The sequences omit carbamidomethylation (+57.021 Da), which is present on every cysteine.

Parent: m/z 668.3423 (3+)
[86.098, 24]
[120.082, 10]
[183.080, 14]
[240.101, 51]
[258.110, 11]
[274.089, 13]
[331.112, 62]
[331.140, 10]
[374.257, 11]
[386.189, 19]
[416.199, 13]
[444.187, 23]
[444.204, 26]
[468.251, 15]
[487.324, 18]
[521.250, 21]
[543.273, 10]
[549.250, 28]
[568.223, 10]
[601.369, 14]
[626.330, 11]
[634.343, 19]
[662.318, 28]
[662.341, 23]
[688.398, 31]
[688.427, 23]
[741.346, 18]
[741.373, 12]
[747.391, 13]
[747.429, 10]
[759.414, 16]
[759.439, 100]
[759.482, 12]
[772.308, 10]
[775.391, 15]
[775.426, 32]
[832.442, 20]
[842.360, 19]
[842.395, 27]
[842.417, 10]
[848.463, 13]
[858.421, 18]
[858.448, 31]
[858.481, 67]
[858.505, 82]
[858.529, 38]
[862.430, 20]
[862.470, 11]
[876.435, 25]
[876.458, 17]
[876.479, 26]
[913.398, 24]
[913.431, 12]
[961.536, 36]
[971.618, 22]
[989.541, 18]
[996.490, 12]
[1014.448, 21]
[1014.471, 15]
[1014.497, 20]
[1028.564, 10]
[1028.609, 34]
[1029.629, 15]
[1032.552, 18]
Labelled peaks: y4 at 468.251 | y7 +DGT at 741.346 | y8 +T at 842.395 | y9 +A at 913.431 | y10 +T at 1014.471 | b4 at 549.250 | b5 +L at 662.318 | b6 +L at 775.426 | b7 +T at 876.458 | b8 +I at 989.541 | b7-H2O at 858.448 | b16-H2O^2 at 876.435 | a4 at 521.250 | a7 at 848.463 | p-H2O^3 at 662.341 | imm(L/I) at 86.098 | imm(F) at 120.082
Proposed sequence: RDNYLLTITATDGTFSSK, 0.90
Intensity explained: 24%
Bond coverage: 9 of 17
Protein: Protocadherin Fat 1 (FAT1, Q14517)
Position in protein: 2989-3006
Protein's organism: Homo sapiens
Precursor neutral mass: 2002.005 Da

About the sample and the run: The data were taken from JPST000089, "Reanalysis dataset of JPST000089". The material is from Homo sapiens. The peptides come from proteins digested with trypsin. Note that the instrument was TripleTOF 5600.